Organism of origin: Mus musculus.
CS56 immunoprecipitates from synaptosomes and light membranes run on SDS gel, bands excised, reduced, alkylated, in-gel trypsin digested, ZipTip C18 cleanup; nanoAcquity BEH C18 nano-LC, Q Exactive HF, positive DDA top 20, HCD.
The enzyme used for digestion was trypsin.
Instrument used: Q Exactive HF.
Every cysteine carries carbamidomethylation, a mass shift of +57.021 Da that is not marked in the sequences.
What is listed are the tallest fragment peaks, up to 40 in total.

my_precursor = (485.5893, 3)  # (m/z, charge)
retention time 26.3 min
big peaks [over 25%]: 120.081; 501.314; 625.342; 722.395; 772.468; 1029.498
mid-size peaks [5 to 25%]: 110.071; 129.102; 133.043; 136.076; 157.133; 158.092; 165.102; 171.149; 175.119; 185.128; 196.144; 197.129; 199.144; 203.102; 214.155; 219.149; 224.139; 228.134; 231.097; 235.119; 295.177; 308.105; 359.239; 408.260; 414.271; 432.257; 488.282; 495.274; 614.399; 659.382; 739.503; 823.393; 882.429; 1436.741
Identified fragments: 175.12 -> y1 +R | 359.24 -> y3 +AL | 488.28 -> y4 +E | 625.34 -> y5 +H | 722.40 -> y6 +P | 882.43 -> y7 +C | 1029.50 -> y8 +F | 158.09 -> y1-NH3 | 224.14 -> b2-H2O | 295.18 -> b3-H2O | 408.26 -> b4-H2O | 214.16 -> a2 | 157.13 -> internal LA-CO | 185.13 -> internal LA | 235.12 -> internal PH | 308.11 -> internal FC | 110.07 -> imm H | 120.08 -> imm F | 133.04 -> imm C(cam)
Top candidate: QLAIFCPHEALR
Certainty: 0.99
Mods: only the fixed ones | Calculated mass: 1453.7500 Da | Matched intensity: 60% | From protein: Exopolyphosphatase PRUNE1 (Prune1, Q8BIW1) | Protein positions: 298-309 | Measured neutral mass: 1453.746 Da | Stretches of unproven order: Q1-I4, A10-L11